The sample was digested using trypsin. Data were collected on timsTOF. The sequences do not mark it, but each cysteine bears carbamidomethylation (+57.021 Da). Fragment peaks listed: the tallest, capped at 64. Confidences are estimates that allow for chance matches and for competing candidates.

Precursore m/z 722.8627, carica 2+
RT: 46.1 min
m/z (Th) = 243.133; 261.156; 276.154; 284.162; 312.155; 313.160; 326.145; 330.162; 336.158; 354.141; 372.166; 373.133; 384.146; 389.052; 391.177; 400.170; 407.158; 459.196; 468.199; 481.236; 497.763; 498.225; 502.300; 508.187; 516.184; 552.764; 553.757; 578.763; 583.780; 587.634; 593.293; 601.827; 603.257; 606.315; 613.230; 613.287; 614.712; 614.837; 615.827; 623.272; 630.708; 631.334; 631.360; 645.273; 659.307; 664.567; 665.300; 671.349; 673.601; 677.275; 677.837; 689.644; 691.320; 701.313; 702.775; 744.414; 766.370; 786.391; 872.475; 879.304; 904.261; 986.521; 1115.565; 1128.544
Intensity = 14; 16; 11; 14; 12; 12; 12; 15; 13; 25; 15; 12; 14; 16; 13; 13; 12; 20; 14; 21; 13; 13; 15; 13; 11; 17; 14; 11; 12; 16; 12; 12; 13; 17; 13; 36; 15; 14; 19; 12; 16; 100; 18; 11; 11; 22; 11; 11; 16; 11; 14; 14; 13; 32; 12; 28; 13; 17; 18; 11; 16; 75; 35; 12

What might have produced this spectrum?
{"SELENQIEQLNK": 0.99}

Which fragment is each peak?
y5 631.334, y8 986.521, y9 1115.565, b6 701.313, y6 744.414, y7 872.475, y10-NH3²⁺ 606.315, y2 261.156, y4 502.300, b3 330.162, y10²⁺ 614.837, b3-H2O 312.155

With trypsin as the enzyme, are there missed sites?
It has none.